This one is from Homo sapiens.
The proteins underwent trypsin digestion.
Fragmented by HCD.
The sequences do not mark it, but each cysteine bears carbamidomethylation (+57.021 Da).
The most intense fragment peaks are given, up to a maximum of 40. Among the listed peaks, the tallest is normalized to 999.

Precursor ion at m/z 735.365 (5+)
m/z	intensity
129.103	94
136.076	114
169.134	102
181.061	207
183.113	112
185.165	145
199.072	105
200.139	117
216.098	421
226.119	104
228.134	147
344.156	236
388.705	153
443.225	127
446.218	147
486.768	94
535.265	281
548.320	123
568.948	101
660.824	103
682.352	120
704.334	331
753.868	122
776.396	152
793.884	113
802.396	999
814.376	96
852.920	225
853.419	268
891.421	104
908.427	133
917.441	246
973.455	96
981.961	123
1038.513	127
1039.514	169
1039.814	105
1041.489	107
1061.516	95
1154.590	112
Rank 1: SQQVIVQGVHELYDLEETPVSWKDDTERTNR selected as M+1
Confidence: 90%
Matched intensity: 74%; Bonds covered: 13 of 30; Precursor neutral mass: 3671.789 Da (M+1 peak); Order taken from the database: S1-Q2, I5-D14, W22-D24, T26-R31
Assignments:
- 136.08: immonium Y
- 199.07: b(2)-NH3
- 200.14: int QV-CO
- 216.10: b(2)
- 228.13: int QV
- 344.16: b(3)
- 388.71: y(6)²⁺
- 443.23: b(4)
- 446.22: y(7)²⁺
- 535.27: y(13)³⁺
- 568.95: y(14)³⁺
- 660.82: y(10)²⁺
- 704.33: y(11)²⁺
- 753.87: y(12)²⁺
- 776.40: y(6)
- 793.88: y(13)-NH3²⁺
- 802.40: y(13)²⁺
- 852.92: y(14)²⁺
- 853.42: y(14)²⁺ iso1
- 891.42: y(7)
- 908.43: y(15)-H2O²⁺
- 917.44: y(15)²⁺
- 973.46: y(16)-NH3²⁺
- 981.96: y(16)²⁺
- 1038.51: y(17)²⁺